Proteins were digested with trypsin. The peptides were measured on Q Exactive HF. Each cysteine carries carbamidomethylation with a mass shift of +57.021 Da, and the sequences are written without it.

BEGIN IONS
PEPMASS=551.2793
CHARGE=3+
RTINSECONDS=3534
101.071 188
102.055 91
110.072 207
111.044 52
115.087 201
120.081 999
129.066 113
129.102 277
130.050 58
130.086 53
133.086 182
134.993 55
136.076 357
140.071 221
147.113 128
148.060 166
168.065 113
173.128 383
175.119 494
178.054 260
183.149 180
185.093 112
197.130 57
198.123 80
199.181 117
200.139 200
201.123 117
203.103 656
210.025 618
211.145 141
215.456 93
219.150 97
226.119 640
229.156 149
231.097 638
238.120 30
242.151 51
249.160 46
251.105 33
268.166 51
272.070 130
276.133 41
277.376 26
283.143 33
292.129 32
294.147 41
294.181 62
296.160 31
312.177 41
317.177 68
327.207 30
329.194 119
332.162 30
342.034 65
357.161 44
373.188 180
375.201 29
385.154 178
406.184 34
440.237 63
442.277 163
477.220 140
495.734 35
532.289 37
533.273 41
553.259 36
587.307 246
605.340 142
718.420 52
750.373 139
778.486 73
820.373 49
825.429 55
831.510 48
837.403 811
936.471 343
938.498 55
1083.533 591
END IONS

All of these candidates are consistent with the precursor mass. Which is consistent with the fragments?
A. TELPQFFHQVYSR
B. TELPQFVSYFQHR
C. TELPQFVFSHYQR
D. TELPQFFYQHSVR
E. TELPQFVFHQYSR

Answer: B

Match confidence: secure, 99%
Annotation:
m/z 101.071: Q immonium
m/z 102.055: E immonium
m/z 110.072: H immonium
m/z 120.081: F immonium
m/z 136.076: Y immonium
m/z 175.119: y1
m/z 183.149: LP-CO internal
m/z 198.123: PQ-CO internal
m/z 203.103: a2
m/z 211.145: LP internal
m/z 226.119: PQ internal
m/z 231.097: b2
m/z 251.105: SY internal
m/z 276.133: QF internal
m/z 312.177: y2
m/z 373.188: PQF internal
m/z 375.201: QFV internal
m/z 440.237: y3
m/z 533.273: y8-H2O^2
m/z 587.307: y4
m/z 750.373: y5
m/z 820.373: y6-NH3
m/z 837.403: y6
m/z 936.471: y7
m/z 1083.533: y8